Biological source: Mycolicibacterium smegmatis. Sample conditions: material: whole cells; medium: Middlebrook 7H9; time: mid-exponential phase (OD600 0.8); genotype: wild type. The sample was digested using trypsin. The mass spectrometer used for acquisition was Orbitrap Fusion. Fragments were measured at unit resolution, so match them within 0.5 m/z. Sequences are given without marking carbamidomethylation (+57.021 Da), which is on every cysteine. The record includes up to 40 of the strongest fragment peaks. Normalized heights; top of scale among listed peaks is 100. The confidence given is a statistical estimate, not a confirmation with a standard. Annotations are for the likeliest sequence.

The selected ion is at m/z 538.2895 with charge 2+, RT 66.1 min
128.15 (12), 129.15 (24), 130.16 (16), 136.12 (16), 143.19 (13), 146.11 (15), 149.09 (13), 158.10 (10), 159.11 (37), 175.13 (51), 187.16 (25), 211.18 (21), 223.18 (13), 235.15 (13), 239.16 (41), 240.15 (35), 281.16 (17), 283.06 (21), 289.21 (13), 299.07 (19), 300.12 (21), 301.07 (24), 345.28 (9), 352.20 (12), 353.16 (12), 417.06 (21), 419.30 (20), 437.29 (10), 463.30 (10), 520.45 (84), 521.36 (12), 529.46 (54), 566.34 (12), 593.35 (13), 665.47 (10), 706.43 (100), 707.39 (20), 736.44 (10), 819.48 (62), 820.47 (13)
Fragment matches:
158.10  y1-17
159.11  imm(W)
175.13  y1
239.16  b2-18
289.21  y2-17
352.20  b3-18
353.16  b3-17
419.30  y3
520.45  y4
521.36  y4 isotope
529.46  parent-18(2+)
706.43  y5
707.39  y5 isotope
819.48  y6
820.47  y6 isotope
Ranked matches:
  QQIWTLMR: 99%
PTMs: none
Chemical formula: C48H78N14O12S
Source protein: Cobaltochelatase, CobN subunit (cobN, A0QZ17)
Protein positions: 633-640
Organism: Mycolicibacterium smegmatis
Measured neutral mass: 1074.564 Da